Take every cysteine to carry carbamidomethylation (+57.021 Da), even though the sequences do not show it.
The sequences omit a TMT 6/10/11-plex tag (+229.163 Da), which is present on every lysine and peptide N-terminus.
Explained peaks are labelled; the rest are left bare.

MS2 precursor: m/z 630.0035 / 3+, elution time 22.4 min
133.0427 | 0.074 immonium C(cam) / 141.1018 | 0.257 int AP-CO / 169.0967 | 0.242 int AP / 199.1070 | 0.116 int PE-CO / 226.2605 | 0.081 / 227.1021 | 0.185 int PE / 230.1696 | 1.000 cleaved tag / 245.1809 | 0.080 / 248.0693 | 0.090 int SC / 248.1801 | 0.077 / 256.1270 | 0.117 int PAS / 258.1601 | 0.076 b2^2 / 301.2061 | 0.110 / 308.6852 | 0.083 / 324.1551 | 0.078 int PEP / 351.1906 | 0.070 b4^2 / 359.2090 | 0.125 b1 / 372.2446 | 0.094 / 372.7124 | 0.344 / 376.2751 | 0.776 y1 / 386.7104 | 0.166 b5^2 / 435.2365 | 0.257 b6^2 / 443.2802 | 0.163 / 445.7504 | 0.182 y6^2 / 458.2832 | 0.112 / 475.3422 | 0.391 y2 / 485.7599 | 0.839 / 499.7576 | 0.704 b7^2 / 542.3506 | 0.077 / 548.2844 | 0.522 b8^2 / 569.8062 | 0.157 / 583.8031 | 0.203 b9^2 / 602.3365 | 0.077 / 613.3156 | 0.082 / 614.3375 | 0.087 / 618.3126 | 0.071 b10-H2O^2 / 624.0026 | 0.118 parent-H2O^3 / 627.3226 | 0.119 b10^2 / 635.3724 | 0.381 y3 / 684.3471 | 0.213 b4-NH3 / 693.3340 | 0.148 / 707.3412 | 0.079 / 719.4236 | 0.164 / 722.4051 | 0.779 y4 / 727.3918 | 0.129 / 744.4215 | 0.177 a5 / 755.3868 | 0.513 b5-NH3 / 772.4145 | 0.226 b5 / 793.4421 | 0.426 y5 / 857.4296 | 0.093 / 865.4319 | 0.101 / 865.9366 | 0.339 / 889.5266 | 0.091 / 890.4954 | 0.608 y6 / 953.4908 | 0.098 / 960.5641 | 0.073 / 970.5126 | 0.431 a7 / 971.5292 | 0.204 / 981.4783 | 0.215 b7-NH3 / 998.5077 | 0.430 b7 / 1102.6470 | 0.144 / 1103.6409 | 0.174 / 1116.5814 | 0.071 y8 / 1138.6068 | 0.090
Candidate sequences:
  EREGAPEPASCVK, probability 99%
Mods: only the fixed ones
Formula: C74[13C]8H136N20[15N]2O26S
Backbone bonds with an ion: 11 of 12
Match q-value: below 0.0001
Protein: Condensin-2 complex subunit H2 (NCAPH2, Q6IBW4)
Protein positions: 299-311
Observed mass: 1886.989 Da
Stretches of unproven order: E3-G4

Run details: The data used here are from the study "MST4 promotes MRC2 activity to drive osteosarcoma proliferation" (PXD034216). Taxon: Homo sapiens. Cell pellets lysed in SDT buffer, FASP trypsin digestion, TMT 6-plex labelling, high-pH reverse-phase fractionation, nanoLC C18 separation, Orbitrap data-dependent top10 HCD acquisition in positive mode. Recorded for this sample: strain: SaOS-2; material: osteosarcoma cells; tmt mix: MST4 overexpression and empty vector control, three replicates each. The protease used was trypsin. MS instrument: Orbitrap Fusion | fragmentation: HCD.